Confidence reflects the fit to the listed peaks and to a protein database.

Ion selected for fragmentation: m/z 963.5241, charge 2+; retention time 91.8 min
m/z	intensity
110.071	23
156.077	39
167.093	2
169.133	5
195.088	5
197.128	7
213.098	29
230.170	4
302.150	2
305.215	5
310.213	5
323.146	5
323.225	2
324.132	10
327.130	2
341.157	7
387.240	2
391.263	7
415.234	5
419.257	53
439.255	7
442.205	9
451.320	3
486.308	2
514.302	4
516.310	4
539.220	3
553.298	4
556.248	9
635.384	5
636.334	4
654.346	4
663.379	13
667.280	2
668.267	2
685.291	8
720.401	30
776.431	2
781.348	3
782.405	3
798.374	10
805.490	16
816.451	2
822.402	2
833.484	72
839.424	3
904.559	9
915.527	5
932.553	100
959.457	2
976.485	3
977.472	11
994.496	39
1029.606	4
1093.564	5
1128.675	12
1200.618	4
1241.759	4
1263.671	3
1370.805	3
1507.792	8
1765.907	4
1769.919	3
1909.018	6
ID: [TMTpro]-NPFGLVPVLENTQGH, secure
Modified residues: a TMTpro tag on the N-terminus
Calculated mass: 1925.0332 Da
Share of listed intensity explained: 92%
Backbone bonds with an ion: 14 of 14
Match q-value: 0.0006
Protein: Glutathione S-transferase omega-1 (Gsto1, Q9Z339)
Position in protein: 67-81
Measured neutral mass: 1925.034 Da
Specificity: one end was not made by the enzyme
Order not fixed by the main ion series: none
Labelled peaks:
110.071,imm. H
156.077,y1
169.133,internal-VP-CO
195.088,y2-H2O
197.128,internal-VP
213.098,y2
302.150,internal-PFG
305.215,cleaved tag
310.213,internal-LVP
323.146,y3-H2O
324.132,y3-NH3
341.157,y3
391.263,a1
415.234,internal-PFGL
419.257,b1
439.255,internal-PVLE
442.205,y4
514.302,internal-PFGLV
516.310,b2
539.220,y5-NH3
553.298,internal-PVLEN
556.248,y5
635.384,a3
654.346,internal-PVLENT
663.379,b3
667.280,y6-H2O
668.267,y6-NH3
685.291,y6
720.401,b4
781.348,y7-NH3
798.374,y7
805.490,a5
816.451,b5-NH3
833.484,b5
904.559,a6
915.527,b6-NH3
932.553,b6
976.485,y9-H2O
977.472,y9-NH3
994.496,y9
1029.606,b7
1093.564,y10
1128.675,b8
1241.759,b9
1263.671,y12
1370.805,b10
1507.792,y14

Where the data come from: The sample under study is from Rattus norvegicus. Recorded for this sample: material: hippocampus; time: aged (70 weeks old at start); tmt mix: ethanol gavage and water gavage rats; fraction: 11. Peptides were generated by digestion with trypsin. Acquisition was done on Q Exactive HF.